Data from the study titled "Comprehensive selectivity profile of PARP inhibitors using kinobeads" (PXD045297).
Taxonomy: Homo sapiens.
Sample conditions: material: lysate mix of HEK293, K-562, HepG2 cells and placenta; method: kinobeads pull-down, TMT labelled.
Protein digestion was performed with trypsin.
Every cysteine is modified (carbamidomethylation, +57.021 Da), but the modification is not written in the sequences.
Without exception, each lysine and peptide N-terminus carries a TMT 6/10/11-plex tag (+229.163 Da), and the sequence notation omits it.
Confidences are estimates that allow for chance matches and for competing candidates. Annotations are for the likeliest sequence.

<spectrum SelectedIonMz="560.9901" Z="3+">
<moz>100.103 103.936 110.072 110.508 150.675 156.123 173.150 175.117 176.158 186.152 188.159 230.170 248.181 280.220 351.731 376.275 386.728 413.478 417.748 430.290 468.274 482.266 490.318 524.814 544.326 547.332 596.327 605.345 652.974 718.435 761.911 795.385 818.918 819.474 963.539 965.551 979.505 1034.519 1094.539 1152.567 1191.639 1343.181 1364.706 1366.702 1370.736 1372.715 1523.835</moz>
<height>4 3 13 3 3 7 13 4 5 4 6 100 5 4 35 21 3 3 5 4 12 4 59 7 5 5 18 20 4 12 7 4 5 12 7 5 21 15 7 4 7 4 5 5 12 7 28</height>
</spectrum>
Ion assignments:
  376.275 y1
  490.318 y2
  605.345 y3
  718.435 y4
  819.474 y5
  979.505 y6
  1094.539 y7
  351.731 b2++
  963.539 b4
  482.266 b4++
  1191.639 b6
  596.327 b6++
  230.170 intact tag
Best match: KDCTLDNK, firm, 99%
Modifications: only the fixed ones; Molecular formula: C63[13C]12H128N15[15N]3O22S; Monoisotopic mass: 1679.9485 Da; Explained intensity: 59%; Backbone bonds with an ion: 7 of 7; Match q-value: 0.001; Protein match: Protein-tyrosine kinase 2-beta (PTK2B, Q14289); Location: 461-468; Order not shown by the fragments: none